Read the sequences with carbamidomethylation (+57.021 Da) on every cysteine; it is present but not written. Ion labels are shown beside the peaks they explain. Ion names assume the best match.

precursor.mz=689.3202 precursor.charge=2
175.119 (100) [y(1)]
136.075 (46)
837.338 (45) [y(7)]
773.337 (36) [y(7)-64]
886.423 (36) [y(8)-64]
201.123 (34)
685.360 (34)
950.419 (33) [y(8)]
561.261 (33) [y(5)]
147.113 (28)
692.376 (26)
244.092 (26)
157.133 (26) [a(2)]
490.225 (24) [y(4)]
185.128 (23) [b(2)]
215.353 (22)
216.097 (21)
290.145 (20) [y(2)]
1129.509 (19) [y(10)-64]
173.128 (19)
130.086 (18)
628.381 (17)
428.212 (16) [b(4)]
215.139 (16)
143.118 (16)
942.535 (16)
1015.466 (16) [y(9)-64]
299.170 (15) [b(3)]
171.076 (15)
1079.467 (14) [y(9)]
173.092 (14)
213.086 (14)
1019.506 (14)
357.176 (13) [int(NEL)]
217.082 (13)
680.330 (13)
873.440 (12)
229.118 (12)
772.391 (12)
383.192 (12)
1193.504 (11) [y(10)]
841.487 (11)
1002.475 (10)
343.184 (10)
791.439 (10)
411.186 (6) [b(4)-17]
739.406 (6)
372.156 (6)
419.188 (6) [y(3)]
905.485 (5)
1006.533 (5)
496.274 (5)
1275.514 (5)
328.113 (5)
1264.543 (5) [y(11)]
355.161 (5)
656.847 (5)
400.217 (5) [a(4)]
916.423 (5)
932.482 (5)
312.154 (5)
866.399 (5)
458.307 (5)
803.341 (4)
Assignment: LANELM(+15.99)EAAEN(+0.98)R
Est. probability: 0.99
Modifications: oxidation on M6 and deamidation on N11
Chemical formula: C55H92N16O23S
Theoretical neutral mass: 1376.6242 Da
Mass error: +1.2 ppm
Measured neutral mass: 1376.626 Da
Order taken from the database: M6-E7

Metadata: Cleavage enzyme: trypsin. The experiment used Q Exactive as its mass spectrometer.